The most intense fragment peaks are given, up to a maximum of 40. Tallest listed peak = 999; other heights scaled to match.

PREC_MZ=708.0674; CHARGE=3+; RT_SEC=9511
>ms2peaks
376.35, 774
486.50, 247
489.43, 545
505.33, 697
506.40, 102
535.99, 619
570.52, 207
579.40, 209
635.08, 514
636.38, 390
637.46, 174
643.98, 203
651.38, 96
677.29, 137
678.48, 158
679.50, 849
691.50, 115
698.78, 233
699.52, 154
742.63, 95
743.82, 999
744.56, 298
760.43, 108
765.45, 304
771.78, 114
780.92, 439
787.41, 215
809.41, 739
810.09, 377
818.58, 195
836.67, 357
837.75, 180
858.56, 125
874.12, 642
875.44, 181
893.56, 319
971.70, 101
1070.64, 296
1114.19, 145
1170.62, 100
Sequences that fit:
1) (+229.16)-VSVIVMLVSEAEMEK(+229.16): 99%
Molecular formula: C88[13C]8H166N18[15N]2O28S2
Error: -1.3 ppm
Share of listed intensity explained: 67%
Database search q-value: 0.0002
Organism: Homo sapiens
Precursor neutral mass: 2121.180 Da
Peak identities:
376.35 → y1
505.33 → y2
636.38 → y3
765.45 → y4
698.78 → y10^2+
858.56 → b6
971.70 → b7
486.50 → b7^2+
1070.64 → b8
535.99 → b8^2+
579.40 → b9^2+
643.98 → b10^2+
679.50 → b11^2+
743.82 → b12^2+
809.41 → b13^2+
874.12 → b14^2+
570.52 → b9-18^2+
635.08 → b10-18^2+
699.52 → a5
506.40 → y2 M+1
637.46 → y3 M+1

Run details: Species: Homo sapiens. enzyme=trypsin. Mass spectrometer: Orbitrap Fusion Lumos. Fragmentation method: CID. Fragment tolerance: 0.5 m/z.